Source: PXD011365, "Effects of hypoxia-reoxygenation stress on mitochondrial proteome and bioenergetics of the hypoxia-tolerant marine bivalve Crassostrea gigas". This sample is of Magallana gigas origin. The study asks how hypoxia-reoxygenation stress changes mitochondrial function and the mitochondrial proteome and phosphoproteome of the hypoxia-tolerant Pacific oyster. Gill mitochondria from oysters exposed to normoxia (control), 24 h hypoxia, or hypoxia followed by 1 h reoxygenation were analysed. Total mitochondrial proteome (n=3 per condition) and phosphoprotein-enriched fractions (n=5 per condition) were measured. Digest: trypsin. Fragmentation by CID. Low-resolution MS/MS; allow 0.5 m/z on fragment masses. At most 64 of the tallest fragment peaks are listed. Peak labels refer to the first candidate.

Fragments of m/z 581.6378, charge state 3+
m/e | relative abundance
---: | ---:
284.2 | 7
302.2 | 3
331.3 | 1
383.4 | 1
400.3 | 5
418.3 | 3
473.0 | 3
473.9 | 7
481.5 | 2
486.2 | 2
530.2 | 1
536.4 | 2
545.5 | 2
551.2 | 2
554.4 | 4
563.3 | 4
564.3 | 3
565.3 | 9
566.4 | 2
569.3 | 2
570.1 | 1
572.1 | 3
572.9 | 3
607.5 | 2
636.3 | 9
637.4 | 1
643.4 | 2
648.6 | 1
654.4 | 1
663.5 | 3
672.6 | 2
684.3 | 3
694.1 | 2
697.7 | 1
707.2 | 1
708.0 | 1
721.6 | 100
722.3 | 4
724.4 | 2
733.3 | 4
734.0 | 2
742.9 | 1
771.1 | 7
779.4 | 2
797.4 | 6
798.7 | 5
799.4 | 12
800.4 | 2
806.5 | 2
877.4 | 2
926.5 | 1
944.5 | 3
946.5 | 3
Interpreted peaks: 418.3 [y4+], 565.3 [y5+ +F], 636.3 [y6+ +A], 799.4 [y7+ +Y], 946.5 [y8+ +F], 473.9 [y8++], 721.6 [y13++], 771.1 [y14++ +V], 302.2 [b3+ +DSV], 569.3 [b6+ +PVA], 684.3 [b7+ +D], 797.4 [b8+ +I], 944.5 [b9+ +F], 554.4 [b10++ +Y], 663.5 [b12++ +AF], 284.2 [b3-H2O+], 566.4 [y5+ isotope], 637.4 [y6+ isotope], 800.4 [y7+ isotope]
Likeliest peptide: DSVPVADIFYAFSALK
Assignment confidence: 0.99
Molecular formula: C83H123N17O24
Theoretical neutral mass: 1741.8927 Da
Precursor error: -0.6 ppm
Explained intensity: 72%
Bond coverage: 9 of 15
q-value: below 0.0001
Order not fixed by the main ion series: D1-S2, P4-A6, S13-K16